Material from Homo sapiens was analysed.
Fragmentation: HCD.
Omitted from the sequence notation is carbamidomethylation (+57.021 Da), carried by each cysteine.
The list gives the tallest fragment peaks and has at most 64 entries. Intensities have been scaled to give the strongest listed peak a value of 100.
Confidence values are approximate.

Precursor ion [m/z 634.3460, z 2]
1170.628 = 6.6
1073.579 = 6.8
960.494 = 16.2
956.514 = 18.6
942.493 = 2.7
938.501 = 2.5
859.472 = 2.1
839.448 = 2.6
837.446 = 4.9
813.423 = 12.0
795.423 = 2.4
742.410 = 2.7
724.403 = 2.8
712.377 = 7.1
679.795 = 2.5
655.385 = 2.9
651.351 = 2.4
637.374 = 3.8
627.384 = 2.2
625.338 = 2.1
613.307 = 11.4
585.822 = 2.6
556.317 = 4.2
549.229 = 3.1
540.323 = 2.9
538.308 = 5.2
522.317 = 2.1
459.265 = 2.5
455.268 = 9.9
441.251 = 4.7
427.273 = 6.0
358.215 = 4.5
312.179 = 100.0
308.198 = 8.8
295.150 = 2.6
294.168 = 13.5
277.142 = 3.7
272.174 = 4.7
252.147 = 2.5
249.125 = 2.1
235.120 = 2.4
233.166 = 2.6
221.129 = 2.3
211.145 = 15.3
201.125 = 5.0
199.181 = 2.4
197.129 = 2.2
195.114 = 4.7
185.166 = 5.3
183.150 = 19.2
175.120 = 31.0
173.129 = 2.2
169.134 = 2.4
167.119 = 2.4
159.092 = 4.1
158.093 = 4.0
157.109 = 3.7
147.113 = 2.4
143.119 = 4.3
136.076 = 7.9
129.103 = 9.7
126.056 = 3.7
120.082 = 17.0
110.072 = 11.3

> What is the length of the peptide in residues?
11 residues.

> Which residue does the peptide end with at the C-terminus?
Arginine (R)

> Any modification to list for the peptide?
No.

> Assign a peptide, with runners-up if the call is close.
PPLFTVSVDHR
Assignment confidence: high, 99%

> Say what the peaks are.
312.179 y2 | 175.120 y1 | 183.150 PL-CO internal | 956.514 b9 | 120.082 immonium F | 960.494 y8 | 211.145 PL internal | 294.168 y2-H2O | 813.423 y7 | 613.307 y5 | 110.072 immonium H | 455.268 b4 | 308.198 b3 | 712.377 y6 | 1073.579 y9 | 1170.628 y10 | 427.273 a4 | 538.308 b5-H2O | 201.125 TV internal | 195.114 b2 | 358.215 PLF internal | 556.317 b5 | 158.093 y1-NH3 | 637.374 b6-H2O | 157.109 y1-H2O | 655.385 b6 | 724.403 b7-H2O | 742.410 b7 | 942.493 y8-H2O | 295.150 y2-NH3 | 585.822 y10 2+ | 459.265 PLFT internal | 938.501 b9-H2O | 167.119 a2 | 221.129 FT-CO internal | 173.129 TV-CO internal | 625.338 precursor-H2O 2+ | 249.125 FT internal

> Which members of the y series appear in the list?
y1, y2, y5, y6, y7, y8, y9 and y10.

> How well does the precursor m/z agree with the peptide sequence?
Error +4.2 ppm vs. calculated m/z 634.3433.

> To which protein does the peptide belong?
Translocon-associated protein subunit delta (SSR4, P51571), residues 129 to 139.

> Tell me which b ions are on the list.
b2, b3, b4, b5, b6, b7 and b9.